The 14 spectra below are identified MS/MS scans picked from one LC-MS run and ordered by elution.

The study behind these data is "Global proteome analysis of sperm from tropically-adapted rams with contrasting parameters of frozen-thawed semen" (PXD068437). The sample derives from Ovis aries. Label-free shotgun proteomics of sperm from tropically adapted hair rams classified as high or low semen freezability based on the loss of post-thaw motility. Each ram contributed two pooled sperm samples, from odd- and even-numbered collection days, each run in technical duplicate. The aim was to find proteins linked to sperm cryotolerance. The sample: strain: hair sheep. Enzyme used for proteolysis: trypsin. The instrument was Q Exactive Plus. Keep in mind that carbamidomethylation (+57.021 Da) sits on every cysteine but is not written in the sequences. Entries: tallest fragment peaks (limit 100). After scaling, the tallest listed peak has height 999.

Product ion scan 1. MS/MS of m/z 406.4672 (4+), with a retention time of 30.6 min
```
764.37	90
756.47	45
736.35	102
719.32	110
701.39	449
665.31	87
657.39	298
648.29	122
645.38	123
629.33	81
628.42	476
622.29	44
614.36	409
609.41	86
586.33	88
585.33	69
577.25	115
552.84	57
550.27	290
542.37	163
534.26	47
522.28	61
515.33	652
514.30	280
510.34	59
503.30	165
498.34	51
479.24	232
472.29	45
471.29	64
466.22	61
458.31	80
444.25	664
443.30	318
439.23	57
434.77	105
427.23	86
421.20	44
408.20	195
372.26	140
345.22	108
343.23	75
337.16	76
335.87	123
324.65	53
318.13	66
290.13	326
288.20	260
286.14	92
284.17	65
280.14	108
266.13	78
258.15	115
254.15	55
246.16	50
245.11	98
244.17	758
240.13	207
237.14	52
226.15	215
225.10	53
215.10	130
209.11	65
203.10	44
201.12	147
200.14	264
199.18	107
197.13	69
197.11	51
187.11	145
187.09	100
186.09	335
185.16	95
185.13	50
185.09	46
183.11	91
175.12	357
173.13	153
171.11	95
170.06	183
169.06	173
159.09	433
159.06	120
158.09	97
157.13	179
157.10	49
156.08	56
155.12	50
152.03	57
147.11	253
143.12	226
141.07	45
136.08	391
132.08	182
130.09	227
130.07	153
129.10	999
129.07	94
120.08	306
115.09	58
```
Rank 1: MWAAHQAAVDVAKPK
Confidence in the match: 0.99
Also possible: n/a
Fragment assignments: 129.10: y1-H2O, 130.09: y1-NH3, 147.11: y1, 159.09: imm W, 226.15: y2-H2O, 244.17: y2, 290.13: a2, 318.13: b2, 372.26: y3, 443.30: y4, 542.37: y5, 657.39: y6, 756.47: y7

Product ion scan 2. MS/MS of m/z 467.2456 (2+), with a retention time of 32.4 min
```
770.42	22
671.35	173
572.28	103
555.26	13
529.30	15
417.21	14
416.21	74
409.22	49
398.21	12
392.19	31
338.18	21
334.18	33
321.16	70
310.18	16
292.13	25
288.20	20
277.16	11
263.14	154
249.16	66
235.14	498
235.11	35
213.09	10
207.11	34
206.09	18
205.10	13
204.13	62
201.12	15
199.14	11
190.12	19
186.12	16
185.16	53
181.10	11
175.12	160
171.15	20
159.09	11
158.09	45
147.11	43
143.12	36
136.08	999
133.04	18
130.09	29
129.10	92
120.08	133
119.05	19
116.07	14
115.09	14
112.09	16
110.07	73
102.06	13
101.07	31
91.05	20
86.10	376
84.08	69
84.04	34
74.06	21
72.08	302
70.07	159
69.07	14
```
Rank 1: YVVYAYR
Confidence in the match: 0.99
Also possible: n/a
Fragment assignments: 72.08: imm V, 112.09: imm R-NH3, 136.08: imm Y, 158.09: y1-NH3, 171.15: internal VV-CO, 175.12: y1, 199.14: internal VV, 207.11: internal YA-CO, 235.11: internal YA, 235.14: a2, 263.14: b2, 321.16: y2-NH3, 334.18: internal VYA, 338.18: y2, 392.19: y3-NH3, 409.22: y3, 555.26: y4-NH3, 572.28: y4, 671.35: y5, 770.42: y6

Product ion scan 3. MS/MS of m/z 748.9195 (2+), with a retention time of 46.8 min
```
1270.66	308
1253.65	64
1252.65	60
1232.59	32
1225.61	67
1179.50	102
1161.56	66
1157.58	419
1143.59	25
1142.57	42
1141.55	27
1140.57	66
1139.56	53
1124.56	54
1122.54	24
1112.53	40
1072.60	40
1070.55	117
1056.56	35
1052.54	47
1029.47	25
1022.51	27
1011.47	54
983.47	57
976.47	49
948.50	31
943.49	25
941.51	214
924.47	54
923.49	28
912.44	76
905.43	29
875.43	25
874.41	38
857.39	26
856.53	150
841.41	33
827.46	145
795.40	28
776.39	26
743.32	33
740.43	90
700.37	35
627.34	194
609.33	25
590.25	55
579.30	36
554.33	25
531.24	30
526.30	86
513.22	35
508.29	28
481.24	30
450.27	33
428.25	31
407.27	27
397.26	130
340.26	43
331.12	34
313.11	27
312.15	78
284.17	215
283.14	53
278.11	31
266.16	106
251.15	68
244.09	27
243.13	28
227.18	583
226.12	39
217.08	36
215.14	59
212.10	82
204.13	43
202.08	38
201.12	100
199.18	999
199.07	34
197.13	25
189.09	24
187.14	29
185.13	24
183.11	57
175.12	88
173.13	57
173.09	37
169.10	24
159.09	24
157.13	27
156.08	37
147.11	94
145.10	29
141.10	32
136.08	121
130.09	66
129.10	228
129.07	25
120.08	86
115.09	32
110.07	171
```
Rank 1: LILSENSLTELHK
Confidence in the match: 0.99
Also possible: n/a
Fragment assignments: 110.07: imm H, 129.10: y1-H2O, 130.09: y1-NH3, 147.11: y1, 173.13: internal LS-CO, 183.11: internal LS-H2O, 187.14: internal LT-CO, 189.09: internal SE-CO, 197.13: internal LT-H2O, 199.07: internal SE-H2O, 199.18: a2, 201.12: internal LS, 202.08: internal NS, 215.14: internal LT, 217.08: internal SE, 227.18: b2, 243.13: internal EL, 244.09: internal EN, 251.15: internal LH, 266.16: y2-H2O, 284.17: y2, 313.11: internal SEN-H2O, 331.12: internal SEN, 340.26: b3, 397.26: y3, 481.24: internal TELH, 508.29: y4-H2O, 526.30: y4, 579.30: y10++, 609.33: y5-H2O, 627.34: y5, 740.43: y6, 827.46: y7, 923.49: y8-H2O, 924.47: y8-NH3, 941.51: y8, 1052.54: y9-H2O, 1070.55: y9, 1139.56: y10-H2O, 1140.57: y10-H2O iso1, 1157.58: y10, 1252.65: y11-H2O, 1253.65: y11-NH3, 1270.66: y11

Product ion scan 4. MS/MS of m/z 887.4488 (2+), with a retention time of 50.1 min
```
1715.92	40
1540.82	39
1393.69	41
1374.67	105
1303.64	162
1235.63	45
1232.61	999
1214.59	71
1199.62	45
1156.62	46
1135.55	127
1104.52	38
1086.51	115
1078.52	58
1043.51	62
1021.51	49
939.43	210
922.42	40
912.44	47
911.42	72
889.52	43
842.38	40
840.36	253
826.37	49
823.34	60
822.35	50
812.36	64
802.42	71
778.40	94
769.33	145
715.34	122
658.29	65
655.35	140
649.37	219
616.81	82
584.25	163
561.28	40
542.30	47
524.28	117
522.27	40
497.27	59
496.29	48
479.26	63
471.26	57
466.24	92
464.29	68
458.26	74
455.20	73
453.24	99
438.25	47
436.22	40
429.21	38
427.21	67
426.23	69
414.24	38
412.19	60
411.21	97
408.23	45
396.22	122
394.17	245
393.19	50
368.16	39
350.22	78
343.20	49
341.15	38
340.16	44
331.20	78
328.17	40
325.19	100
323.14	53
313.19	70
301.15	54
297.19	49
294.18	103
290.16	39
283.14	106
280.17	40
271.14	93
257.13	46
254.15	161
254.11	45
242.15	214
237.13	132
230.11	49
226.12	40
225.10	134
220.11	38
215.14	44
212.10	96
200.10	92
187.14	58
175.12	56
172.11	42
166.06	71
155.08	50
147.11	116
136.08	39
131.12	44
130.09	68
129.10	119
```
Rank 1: GTIQAAPGGGWEGQAVFK
Confidence in the match: 0.99
Also possible: n/a
Fragment assignments: 129.10: y1-H2O, 130.09: y1-NH3, 147.11: y1, 212.10: internal PGG, 226.12: internal APG, 254.15: b3-H2O, 257.13: internal GQA, 271.14: internal QAA, 283.14: internal APGG, 294.18: y2, 313.19: internal IQA, 325.19: internal TIQ-H2O, 343.20: internal TIQ, 414.24: internal TIQA, 453.24: b5-H2O, 455.20: internal PGGGW, 464.29: y4, 471.26: b5, 524.28: b6-H2O, 542.30: b6, 584.25: internal PGGGWE, 616.81: y12++, 649.37: y6, 778.40: y7, 1021.51: y9, 1078.52: y10, 1135.55: y11, 1214.59: y12-H2O, 1232.61: y12, 1303.64: y13, 1374.67: y14

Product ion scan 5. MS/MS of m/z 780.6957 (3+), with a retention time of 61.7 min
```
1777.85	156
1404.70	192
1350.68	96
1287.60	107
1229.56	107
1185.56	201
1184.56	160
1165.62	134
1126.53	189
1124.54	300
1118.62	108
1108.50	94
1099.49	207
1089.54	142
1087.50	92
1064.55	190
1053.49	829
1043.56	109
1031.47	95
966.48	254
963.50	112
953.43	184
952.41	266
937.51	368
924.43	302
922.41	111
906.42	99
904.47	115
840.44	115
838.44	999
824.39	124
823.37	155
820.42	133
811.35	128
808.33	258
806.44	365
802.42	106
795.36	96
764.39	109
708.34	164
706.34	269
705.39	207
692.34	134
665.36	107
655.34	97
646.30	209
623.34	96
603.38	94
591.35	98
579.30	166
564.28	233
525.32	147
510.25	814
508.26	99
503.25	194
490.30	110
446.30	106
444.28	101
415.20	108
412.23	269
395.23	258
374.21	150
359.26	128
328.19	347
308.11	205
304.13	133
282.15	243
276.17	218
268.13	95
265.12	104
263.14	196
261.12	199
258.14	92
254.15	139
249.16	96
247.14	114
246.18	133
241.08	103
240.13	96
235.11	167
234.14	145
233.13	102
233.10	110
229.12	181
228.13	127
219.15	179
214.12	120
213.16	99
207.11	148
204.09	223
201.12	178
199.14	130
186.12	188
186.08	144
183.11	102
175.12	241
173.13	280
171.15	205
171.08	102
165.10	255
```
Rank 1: FCDKPYLEYASCTNTMIVK
Confidence in the match: 0.99
Also possible: n/a
Fragment assignments: 246.18: y2, 308.11: b2, 359.26: y3, 490.30: y4, 591.35: y5, 705.39: y6, 806.44: y7, 811.35: b6, 906.42: b7-H2O, 924.43: b7, 966.48: y8, 1124.54: y10

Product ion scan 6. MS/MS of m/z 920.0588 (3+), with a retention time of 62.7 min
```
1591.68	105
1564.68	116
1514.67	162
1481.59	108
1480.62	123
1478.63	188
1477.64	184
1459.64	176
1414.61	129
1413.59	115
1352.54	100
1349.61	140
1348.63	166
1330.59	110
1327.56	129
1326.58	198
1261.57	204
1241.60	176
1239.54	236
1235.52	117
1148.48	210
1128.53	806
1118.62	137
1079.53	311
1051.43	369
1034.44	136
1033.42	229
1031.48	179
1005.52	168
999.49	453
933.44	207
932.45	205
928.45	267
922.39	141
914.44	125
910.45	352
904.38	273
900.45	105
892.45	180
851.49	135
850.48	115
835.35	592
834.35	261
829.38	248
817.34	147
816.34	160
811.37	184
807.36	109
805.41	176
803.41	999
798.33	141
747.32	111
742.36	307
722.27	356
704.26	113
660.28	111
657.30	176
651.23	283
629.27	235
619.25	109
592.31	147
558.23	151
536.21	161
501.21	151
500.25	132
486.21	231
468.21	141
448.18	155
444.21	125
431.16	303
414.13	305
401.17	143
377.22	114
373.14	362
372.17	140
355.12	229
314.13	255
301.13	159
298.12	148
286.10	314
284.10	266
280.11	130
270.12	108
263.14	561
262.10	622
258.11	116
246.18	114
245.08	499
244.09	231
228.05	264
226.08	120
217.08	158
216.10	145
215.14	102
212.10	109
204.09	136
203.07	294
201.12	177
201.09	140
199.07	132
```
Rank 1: DSTSLDQSPTDIPGHEDDALSEWNE
Confidence in the match: 0.90
Also possible: n/a
Fragment assignments: 203.07: b2, 244.09: y2-H2O, 245.08: y2-NH3, 262.10: y2, 286.10: b3-H2O, 373.14: b4-H2O, 431.16: y3-NH3, 448.18: y3, 486.21: b5-H2O, 619.25: b6, 747.32: b7, 816.34: b8-H2O, 834.35: b8, 1481.59: y13-NH3

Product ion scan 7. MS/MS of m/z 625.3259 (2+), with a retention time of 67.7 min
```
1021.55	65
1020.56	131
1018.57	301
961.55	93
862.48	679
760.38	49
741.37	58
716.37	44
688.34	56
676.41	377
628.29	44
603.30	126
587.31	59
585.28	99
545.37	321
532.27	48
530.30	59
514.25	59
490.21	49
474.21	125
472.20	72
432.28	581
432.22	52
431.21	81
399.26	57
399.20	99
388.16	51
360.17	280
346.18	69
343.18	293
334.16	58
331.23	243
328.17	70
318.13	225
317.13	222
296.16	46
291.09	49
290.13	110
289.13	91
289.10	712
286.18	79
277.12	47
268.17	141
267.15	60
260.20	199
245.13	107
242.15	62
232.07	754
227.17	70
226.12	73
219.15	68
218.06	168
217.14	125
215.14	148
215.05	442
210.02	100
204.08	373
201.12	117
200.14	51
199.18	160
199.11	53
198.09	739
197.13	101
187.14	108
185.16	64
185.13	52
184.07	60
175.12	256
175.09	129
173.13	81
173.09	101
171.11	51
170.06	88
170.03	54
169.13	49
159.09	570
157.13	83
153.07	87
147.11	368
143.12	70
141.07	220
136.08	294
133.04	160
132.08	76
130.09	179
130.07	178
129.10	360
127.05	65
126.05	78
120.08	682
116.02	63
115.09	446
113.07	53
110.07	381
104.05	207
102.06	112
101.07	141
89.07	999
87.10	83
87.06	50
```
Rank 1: ACGVWMITALK
Confidence in the match: 0.99
Also possible: n/a
Fragment assignments: 104.05: imm M, 129.10: y1-H2O, 130.09: y1-NH3, 133.04: imm C(cam), 147.11: y1, 159.09: imm W, 204.08: a2, 232.07: b2, 260.20: y2, 268.17: internal ITA-H2O, 286.18: internal ITA, 289.10: b3, 317.13: internal CGV, 328.17: internal MIT-H2O, 331.23: y3, 343.18: internal GVW, 346.18: internal MIT, 360.17: a4, 388.16: b4, 431.21: internal WMI, 432.28: y4, 545.37: y5, 676.41: y6, 862.48: y7, 961.55: y8, 1018.57: y9

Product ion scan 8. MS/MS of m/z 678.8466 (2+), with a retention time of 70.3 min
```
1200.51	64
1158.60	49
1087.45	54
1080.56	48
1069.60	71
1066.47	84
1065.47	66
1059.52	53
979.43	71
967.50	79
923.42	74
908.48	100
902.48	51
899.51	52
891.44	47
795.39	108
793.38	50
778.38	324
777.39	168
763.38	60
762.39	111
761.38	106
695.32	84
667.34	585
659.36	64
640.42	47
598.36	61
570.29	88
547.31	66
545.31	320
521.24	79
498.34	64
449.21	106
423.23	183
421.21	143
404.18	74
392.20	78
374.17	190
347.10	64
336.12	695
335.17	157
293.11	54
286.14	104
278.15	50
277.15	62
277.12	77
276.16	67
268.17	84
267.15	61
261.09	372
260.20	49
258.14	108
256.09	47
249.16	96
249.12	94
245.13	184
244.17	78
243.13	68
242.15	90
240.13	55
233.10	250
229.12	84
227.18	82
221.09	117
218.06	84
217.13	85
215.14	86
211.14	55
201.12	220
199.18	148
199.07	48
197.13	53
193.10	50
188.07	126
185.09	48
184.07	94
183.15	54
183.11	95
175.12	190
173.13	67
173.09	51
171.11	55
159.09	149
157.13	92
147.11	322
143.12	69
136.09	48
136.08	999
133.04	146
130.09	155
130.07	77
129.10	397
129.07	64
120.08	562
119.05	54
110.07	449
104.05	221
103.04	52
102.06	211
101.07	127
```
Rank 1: YGDLIQPFFEK
Confidence in the match: 0.99
Also possible: n/a
Fragment assignments: 101.07: imm Q, 102.06: imm E, 120.08: imm F, 129.10: y1-H2O, 130.09: y1-NH3, 136.08: imm Y, 147.11: y1, 193.10: a2, 221.09: b2, 258.14: y2-H2O, 276.16: y2, 286.14: internal GDL, 336.12: b3, 392.20: internal PFF, 421.21: a4, 423.23: y3, 449.21: b4, 521.24: internal PFFE, 570.29: y4, 667.34: y5, 777.39: y6-H2O, 778.38: y6-NH3, 908.48: y7

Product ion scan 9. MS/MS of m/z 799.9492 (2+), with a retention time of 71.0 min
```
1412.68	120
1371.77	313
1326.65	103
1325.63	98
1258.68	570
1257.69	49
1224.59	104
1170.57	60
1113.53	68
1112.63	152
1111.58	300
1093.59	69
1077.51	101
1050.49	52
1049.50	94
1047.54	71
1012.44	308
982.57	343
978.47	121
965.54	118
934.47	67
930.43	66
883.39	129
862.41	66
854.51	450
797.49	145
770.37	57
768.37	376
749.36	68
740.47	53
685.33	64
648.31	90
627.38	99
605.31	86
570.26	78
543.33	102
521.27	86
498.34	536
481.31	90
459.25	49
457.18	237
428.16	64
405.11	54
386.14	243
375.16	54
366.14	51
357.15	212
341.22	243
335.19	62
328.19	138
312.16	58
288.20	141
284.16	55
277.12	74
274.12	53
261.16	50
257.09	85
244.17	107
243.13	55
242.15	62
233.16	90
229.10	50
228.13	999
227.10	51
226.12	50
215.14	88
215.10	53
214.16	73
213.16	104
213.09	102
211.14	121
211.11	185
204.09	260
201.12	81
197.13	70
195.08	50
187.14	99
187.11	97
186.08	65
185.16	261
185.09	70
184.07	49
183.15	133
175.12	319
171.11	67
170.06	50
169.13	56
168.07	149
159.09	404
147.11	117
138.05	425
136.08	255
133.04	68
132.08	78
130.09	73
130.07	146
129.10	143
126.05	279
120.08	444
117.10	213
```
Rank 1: VQIFEQGGLEPLIR
Confidence in the match: 0.99
Also possible: n/a
Fragment assignments: 120.08: imm F, 175.12: y1, 211.11: b2-NH3, 228.13: b2, 288.20: y2, 341.22: b3, 481.31: y4-NH3, 498.34: y4, 627.38: y5, 740.47: y6, 797.49: y7, 854.51: y8, 965.54: y9-NH3, 982.57: y9, 1093.59: y10-H2O, 1258.68: y11, 1371.77: y12
Likely co-fragmented peptide: WSTLVEDYGMELR (2+, m/z 799.88): 274.12: b2, 375.16: b3, 605.31: y5, 768.37: y6, 883.39: y7, 1012.44: y8, 1224.59: y10, 1412.68: y12

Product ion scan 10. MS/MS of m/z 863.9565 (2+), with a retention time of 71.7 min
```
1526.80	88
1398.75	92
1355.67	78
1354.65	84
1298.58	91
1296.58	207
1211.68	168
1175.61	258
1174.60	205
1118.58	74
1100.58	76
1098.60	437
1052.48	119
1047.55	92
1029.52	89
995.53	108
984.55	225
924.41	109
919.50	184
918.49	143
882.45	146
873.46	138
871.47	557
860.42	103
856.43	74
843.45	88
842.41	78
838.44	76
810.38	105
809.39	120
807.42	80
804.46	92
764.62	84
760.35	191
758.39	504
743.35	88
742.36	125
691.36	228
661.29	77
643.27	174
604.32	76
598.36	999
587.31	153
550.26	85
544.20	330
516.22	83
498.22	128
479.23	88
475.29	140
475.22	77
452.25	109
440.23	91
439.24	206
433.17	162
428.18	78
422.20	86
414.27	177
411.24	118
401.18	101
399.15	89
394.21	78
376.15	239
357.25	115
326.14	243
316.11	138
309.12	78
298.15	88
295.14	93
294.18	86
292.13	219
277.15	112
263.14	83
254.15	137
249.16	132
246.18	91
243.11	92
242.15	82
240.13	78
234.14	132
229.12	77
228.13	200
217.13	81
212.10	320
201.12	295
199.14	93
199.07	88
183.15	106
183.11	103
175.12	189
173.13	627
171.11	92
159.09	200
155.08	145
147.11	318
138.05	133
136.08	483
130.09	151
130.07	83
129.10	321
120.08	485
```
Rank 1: TVEDALNILCPSGPIK
Confidence in the match: 0.99
Also possible: n/a
Fragment assignments: 129.10: y1-H2O, 130.09: y1-NH3, 147.11: y1, 173.13: a2, 183.11: b2-H2O, 201.12: b2, 316.11: internal EDA, 357.25: y3, 414.27: y4, 452.25: internal PSGPI, 498.22: b5-H2O, 598.36: y6, 743.35: b7, 758.39: y7, 838.44: b8-H2O, 871.47: y8, 984.55: y9, 1098.60: y10, 1211.68: y11, 1526.80: y14

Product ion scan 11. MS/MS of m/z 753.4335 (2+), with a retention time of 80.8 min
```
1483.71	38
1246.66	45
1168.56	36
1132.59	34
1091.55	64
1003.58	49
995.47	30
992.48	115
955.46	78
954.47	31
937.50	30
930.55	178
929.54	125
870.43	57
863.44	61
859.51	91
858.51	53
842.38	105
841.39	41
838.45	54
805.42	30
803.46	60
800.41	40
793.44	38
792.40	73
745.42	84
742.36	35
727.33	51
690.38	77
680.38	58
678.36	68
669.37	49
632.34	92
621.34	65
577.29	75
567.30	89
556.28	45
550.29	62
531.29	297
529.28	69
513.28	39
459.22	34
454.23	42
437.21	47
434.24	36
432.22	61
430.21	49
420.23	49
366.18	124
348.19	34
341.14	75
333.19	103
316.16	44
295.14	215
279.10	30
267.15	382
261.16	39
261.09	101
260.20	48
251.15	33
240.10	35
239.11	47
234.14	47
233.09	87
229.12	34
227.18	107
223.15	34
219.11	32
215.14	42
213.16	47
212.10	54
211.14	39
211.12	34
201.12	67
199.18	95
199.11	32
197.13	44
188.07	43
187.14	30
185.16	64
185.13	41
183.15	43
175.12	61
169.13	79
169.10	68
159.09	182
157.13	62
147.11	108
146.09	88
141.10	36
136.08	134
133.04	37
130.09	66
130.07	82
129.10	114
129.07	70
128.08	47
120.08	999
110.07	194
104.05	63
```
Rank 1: ILFESLLLTQGGSK
Confidence in the match: 0.99
Also possible: n/a
Fragment assignments: 120.08: imm F, 129.10: y1-H2O, 130.09: y1-NH3, 147.11: y1, 199.18: a2, 227.18: b2, 234.14: y2, 348.19: y4, 459.22: y5-NH3, 577.29: y6, 690.38: y7, 803.46: y8, 1003.58: y10

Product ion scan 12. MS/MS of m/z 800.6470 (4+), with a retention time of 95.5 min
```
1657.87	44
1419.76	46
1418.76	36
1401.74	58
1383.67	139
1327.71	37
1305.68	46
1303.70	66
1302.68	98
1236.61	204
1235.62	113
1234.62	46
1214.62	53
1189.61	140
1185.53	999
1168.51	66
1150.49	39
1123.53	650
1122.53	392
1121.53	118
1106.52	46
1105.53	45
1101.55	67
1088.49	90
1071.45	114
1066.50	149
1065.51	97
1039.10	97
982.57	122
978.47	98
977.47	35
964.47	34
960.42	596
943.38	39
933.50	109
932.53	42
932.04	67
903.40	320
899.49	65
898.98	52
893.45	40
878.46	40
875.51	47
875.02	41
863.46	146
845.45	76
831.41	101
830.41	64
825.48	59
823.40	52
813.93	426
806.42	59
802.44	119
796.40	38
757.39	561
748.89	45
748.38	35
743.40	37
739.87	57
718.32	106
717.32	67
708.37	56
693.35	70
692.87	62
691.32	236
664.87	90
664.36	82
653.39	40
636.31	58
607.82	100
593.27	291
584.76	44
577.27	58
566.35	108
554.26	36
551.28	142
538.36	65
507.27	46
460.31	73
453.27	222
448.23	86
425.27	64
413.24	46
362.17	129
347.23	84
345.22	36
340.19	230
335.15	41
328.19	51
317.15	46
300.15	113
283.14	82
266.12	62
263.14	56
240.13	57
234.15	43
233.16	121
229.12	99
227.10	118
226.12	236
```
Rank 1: AHGLQEGITGHILGELVASMPQGPDNELCR
Confidence in the match: 0.99
Also possible: n/a
Fragment assignments: 226.12: internal PQ, 266.12: b3, 283.14: internal PQG, 300.15: internal EGI, 335.15: y2, 413.24: internal ILGE, 448.23: y3, 507.27: b5, 551.28: b11++, 577.27: y4, 584.76: y10-NH3++, 593.27: y10++, 607.82: b12++, 636.31: b6, 664.36: b13++, 664.87: b13++ iso1, 691.32: y5, 692.87: b14++, 748.38: b15-H2O++, 748.89: b15-NH3++, 757.39: b15++, 806.42: b8, 813.93: b16++, 863.46: b17++, 898.98: b18++, 899.49: b18++ iso1, 903.40: y7, 933.50: b19-H2O++, 943.38: y8-NH3, 960.42: y8, 964.47: b10, 1071.45: y9-NH3, 1088.49: y9, 1101.55: b11, 1168.51: y10-NH3, 1185.53: y10, 1214.62: b12, 1327.71: b13

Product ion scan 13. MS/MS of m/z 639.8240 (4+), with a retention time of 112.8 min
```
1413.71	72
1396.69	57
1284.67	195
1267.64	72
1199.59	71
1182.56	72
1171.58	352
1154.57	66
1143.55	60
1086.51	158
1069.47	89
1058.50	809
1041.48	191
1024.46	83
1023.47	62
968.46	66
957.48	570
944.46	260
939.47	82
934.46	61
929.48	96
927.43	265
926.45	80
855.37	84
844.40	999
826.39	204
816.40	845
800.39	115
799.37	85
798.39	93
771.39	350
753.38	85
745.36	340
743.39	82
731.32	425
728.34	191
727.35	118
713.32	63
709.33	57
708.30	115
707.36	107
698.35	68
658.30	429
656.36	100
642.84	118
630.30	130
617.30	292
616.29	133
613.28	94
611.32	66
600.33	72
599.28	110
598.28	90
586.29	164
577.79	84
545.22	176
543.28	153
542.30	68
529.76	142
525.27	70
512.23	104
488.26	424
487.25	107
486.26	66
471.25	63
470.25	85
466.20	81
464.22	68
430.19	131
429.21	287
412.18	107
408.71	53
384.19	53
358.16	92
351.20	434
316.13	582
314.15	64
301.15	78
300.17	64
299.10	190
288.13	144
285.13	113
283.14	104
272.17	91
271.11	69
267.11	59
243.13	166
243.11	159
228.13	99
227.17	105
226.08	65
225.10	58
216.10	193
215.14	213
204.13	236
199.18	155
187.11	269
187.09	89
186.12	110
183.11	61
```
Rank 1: SVDGKEDLIWELLNQAQEHFGK
Confidence in the match: 0.99
Also possible: n/a
Fragment assignments: 186.12: y2-H2O, 187.11: b2, 199.18: internal LI-CO, 204.13: y2, 215.14: internal EL-CO, 227.17: internal LI, 228.13: internal LN, 243.11: internal NQ, 243.13: internal EL, 267.11: internal EH, 272.17: internal IW-CO, 285.13: internal HF, 288.13: internal WE-CO, 300.17: internal IW, 301.15: internal DGK, 314.15: internal NQA, 316.13: internal WE, 351.20: y3, 358.16: internal EDL, 408.71: y7++, 429.21: internal IWE, 430.19: internal DGKE, 464.22: y8-NH3++, 466.20: internal AQEH, 470.25: y4-H2O, 471.25: internal EDLI, 486.26: internal KEDL, 487.25: b5, 488.26: y4, 529.76: y9++, 542.30: internal LIWE, 577.79: y10-NH3++, 586.29: y10++, 598.28: b6-H2O, 616.29: b6, 617.30: y5, 642.84: y11++, 698.35: y12-H2O++, 707.36: y12++, 727.35: y6-H2O, 728.34: y6-NH3, 731.32: b7, 745.36: y6, 798.39: y7-H2O, 799.37: y7-NH3, 800.39: y13++, 816.40: y7, 826.39: b8-H2O, 844.40: b8, 926.45: y8-H2O, 927.43: y8-NH3, 944.46: y8, 957.48: b9, 1041.48: y9-NH3, 1058.50: y9, 1154.57: y10-NH3, 1171.58: y10, 1267.64: y11-NH3, 1284.67: y11, 1396.69: y12-NH3, 1413.71: y12

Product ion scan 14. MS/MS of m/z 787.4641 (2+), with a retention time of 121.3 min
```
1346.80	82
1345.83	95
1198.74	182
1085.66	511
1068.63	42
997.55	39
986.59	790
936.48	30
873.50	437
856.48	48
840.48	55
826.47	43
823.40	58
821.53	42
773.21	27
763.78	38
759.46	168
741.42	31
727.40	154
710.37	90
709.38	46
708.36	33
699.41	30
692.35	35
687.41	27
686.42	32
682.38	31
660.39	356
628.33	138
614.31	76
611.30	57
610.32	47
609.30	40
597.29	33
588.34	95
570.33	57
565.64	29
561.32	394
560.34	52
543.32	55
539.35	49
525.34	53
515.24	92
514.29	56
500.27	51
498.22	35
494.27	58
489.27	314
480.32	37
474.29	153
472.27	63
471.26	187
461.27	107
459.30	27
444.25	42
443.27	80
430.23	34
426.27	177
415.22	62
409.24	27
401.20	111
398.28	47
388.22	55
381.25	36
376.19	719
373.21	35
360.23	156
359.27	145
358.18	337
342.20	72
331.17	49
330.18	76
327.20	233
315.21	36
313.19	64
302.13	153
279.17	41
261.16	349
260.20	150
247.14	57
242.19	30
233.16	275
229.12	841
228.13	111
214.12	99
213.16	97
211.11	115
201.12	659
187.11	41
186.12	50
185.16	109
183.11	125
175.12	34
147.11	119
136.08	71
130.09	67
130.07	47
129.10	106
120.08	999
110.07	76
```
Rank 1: EVFLVLNVVSDVLK
Confidence in the match: 0.99
Also possible: n/a
Fragment assignments: 120.08: imm F, 129.10: y1-H2O, 130.09: y1-NH3, 147.11: y1, 185.16: internal LV-CO, 186.12: internal NV-CO, 187.11: internal VS, 201.12: a2, 211.11: b2-H2O, 213.16: internal LV, 214.12: internal NV, 228.13: internal LN, 229.12: b2, 233.16: internal FL-CO, 242.19: y2-H2O, 247.14: internal VF, 260.20: y2, 261.16: internal FL, 302.13: internal VSD, 313.19: internal NVV, 327.20: internal VLN, 358.18: b3-H2O, 359.27: y3, 360.23: internal VFL, 376.19: b3, 401.20: internal VVSD, 415.22: internal SDVL, 426.27: internal VLNV, 459.30: internal VFLV, 461.27: a4, 471.26: b4-H2O, 474.29: y4, 489.27: b4, 543.32: y5-H2O, 560.34: a5, 561.32: y5, 570.33: b5-H2O, 588.34: b5, 660.39: y6, 759.46: y7, 856.48: y8-NH3, 873.50: y8, 986.59: y9, 1068.63: y10-NH3, 1085.66: y10, 1198.74: y11